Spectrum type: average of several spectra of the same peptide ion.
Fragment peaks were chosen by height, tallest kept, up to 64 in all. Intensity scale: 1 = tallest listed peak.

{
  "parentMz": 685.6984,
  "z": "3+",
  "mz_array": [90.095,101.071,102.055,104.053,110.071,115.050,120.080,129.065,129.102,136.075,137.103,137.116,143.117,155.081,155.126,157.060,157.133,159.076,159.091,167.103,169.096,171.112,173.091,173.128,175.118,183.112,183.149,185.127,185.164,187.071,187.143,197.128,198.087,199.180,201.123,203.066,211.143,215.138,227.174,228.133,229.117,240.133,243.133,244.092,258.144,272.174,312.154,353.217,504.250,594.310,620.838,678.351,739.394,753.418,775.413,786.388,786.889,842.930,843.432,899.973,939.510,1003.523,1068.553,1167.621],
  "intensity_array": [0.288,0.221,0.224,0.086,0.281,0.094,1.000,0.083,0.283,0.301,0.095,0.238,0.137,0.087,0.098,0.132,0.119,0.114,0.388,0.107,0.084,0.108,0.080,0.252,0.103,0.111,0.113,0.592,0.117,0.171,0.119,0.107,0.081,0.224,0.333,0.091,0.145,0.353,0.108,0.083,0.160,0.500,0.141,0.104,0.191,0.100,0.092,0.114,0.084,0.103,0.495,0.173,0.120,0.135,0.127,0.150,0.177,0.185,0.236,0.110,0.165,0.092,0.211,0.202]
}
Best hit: GSLLLTDDAR[+10.0083]EVFQMALR[+10.0083] (prob. 0.90)
Chemical formula: C76[13C]12H147N17[15N]8O28S
Source protein: Spermidine/putrescine-binding periplasmic protein (potD, P0AFK9)
Organism: Escherichia coli
Order not fixed by the main ion series: G1-L3, T6-D7, A9-R10, E11-V12, F13-L17
Labelled peaks:
120.080: imm. F
185.127: y1
240.133: b3-H2O
620.838: y10^2
843.432: y14^2 isotope
102.055: imm. E
101.071: imm. Q
258.144: b3
842.930: y14^2
786.889: y13^2 isotope
678.351: y11^2
786.388: y13^2
775.413: y6
353.217: b4-H2O
1003.523: y8
104.053: imm. M
504.250: internal EVFQ

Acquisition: Sample species: Escherichia coli. Ions fragmented via HCD.